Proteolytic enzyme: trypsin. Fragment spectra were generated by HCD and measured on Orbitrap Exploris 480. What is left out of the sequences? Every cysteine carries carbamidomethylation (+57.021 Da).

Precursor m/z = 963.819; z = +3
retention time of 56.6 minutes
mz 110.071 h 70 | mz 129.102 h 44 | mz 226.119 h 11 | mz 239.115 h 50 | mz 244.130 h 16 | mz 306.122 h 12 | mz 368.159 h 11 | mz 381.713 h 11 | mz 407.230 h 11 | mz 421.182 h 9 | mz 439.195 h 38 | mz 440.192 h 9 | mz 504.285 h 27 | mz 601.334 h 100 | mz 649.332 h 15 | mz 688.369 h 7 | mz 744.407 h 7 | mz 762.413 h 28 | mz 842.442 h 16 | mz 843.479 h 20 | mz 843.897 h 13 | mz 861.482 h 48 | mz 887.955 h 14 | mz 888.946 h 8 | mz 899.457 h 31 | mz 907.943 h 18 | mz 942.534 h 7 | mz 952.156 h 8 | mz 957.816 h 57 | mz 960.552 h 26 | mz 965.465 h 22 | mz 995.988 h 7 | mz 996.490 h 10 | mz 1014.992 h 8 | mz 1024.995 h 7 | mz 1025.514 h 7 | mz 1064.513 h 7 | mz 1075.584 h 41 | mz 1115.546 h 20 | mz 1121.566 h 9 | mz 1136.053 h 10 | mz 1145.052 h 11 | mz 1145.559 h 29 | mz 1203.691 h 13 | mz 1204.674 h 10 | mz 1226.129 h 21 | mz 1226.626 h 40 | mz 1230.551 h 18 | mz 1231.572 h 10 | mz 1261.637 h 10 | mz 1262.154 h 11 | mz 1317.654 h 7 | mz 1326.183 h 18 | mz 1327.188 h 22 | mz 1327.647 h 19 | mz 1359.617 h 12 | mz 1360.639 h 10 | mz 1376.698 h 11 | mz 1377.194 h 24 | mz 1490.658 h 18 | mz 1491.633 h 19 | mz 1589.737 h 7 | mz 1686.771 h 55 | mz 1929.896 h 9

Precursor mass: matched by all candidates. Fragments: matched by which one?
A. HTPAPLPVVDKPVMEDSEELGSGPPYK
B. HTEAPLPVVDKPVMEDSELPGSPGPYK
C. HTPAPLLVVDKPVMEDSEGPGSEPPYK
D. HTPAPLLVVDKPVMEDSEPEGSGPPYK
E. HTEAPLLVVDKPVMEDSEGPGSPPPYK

E: HTEAPLLVVDKPVMEDSEGPGSPPPYK. b and y ions matched in the spectrum: 6 for A, 10 for B, 5 for C, 6 for D and 35 for E.

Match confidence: confident
Matched peaks: {"110.071": "imm H", "129.102": "y1-H2O", "239.115": "b2", "244.130": "y4-NH3^2", "368.159": "b3", "381.713": "b7^2", "407.230": "y3", "421.182": "b4-H2O", "439.195": "b4", "504.285": "y4", "601.334": "y5", "649.332": "b6", "688.369": "y6", "744.407": "b7-H2O", "762.413": "b7", "842.442": "y8", "843.479": "b8-H2O", "843.897": "y16^2", "861.482": "b8", "887.955": "b16^2", "899.457": "y9", "907.943": "y17^2", "942.534": "b9-H2O", "957.816": "prec-H2O^3", "960.552": "b9", "965.465": "y18^2", "995.988": "b18^2", "996.490": "b18^2 isotope", "1014.992": "y19^2", "1064.513": "y20^2", "1075.584": "b10", "1115.546": "y11", "1136.053": "b22-H2O^2", "1145.052": "b22^2", "1145.559": "b22^2 isotope", "1203.691": "b11", "1226.129": "y23^2", "1226.626": "y23^2 isotope", "1230.551": "y12", "1261.637": "y24^2", "1317.654": "y25-NH3^2", "1326.183": "y25^2", "1359.617": "y13", "1376.698": "y26^2", "1377.194": "y26^2 isotope", "1490.658": "y14", "1589.737": "y15", "1686.771": "y16", "1929.896": "y18"}